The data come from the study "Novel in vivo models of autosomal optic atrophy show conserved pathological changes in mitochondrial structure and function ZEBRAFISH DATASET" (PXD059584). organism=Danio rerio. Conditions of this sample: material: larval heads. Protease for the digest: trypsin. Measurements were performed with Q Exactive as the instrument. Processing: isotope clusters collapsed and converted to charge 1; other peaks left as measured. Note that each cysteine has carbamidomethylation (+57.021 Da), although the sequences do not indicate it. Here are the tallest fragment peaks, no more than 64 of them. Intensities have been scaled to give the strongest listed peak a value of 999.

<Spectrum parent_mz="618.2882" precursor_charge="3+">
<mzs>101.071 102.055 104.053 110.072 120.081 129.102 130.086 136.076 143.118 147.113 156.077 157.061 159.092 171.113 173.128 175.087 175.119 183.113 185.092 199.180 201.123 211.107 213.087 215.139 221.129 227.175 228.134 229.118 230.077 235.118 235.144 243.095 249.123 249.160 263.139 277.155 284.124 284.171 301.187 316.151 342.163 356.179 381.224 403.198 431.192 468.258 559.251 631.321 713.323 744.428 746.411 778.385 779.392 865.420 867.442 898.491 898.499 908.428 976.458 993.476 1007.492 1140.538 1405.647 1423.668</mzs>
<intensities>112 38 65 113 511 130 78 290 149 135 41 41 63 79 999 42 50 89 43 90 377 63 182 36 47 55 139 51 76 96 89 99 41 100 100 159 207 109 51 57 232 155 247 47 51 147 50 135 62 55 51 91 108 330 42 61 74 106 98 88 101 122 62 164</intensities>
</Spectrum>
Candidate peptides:
* SLDNPDAFQSFYSPHK, secure
Elemental formula: C84H117N21O27
Calculated mass: 1851.8428 Da
Precursor error: -0.0 ppm
Intensity explained: 66%
Protein match: Syntaxin-binding protein 1 (stxbp1a, A0A0R4IQM9)
Protein positions: 146-161
Termini: one end was not made by the enzyme
Order taken from the database: S1-L2, P5-A7
Peak labels:
- immonium Q, 101.071
- immonium H, 110.072
- immonium F, 120.081
- y1-H2O+, 129.102
- y1-NH3+, 130.086
- immonium Y, 136.076
- y1+, 147.113
- a2+, 173.128
- b2-H2O+, 183.113
- internal-SP, 185.092
- b2+, 201.123
- internal-PD, 213.087
- internal-LD, 229.118
- internal-DN, 230.077
- internal-PH, 235.118
- internal-PDA, 284.124
- y2+, 284.171
- b3+, 316.151
- y3+, 381.224
- internal-PDAF, 431.192
- y4+, 468.258
- internal-PDAFQ, 559.251
- y5+, 631.321
- y6+, 778.385
- y7+, 865.420
- y8-NH3+, 976.458
- y8+, 993.476
- y9+, 1140.538
- y12-H2O+, 1405.647
- y12+, 1423.668